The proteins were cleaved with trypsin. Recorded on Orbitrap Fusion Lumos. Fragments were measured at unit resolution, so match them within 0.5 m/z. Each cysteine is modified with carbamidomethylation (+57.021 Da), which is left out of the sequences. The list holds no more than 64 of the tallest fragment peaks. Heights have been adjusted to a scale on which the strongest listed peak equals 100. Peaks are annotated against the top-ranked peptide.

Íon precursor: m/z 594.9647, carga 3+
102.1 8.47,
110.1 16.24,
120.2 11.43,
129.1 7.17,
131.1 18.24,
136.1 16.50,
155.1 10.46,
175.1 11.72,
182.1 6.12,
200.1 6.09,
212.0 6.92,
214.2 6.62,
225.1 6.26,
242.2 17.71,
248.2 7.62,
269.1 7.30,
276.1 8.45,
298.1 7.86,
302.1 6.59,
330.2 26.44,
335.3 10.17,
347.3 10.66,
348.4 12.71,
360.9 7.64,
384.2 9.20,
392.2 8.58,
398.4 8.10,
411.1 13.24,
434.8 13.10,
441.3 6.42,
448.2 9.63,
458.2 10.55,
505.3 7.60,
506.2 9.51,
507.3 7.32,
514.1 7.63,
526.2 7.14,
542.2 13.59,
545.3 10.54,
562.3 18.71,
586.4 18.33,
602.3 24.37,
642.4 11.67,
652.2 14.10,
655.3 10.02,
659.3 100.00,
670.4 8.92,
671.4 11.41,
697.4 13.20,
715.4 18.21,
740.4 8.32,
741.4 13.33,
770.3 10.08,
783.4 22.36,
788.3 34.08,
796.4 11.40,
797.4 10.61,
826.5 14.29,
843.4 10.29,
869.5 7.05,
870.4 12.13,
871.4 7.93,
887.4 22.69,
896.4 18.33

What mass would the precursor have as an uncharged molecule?
1781.872 Da, i.e. (m/z − 1.00728) × 3.

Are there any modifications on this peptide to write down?
None to report.

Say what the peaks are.
y1 175.1, y2 335.3, y3 448.2, y4 562.3, y5 659.3, y5++ 330.2, y6 788.3, y7 887.4, b2 242.2, b5 652.2, b6 783.4, b6++ 392.2, b7 896.4, y4-NH3 545.3, y6-H2O 770.3, y7-H2O 869.5, y7-NH3 870.4, b10-H2O++ 602.3, a2 214.2, imm H 110.1, y7-NH3 isotope 871.4

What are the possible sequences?
LQLCHMLVEPNLCR
Estimated probability: 99%

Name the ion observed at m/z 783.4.
The peak at m/z 783.4 belongs to b6, i.e. the first 6 residues (LQLCHM), charge 1+.

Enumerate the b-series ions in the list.
b2, b5, b6 and b7.

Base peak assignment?
That peak, m/z 659.3, is y5: the last 5 residues (PNLCR), charge 1+.

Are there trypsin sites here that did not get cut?
No site was missed.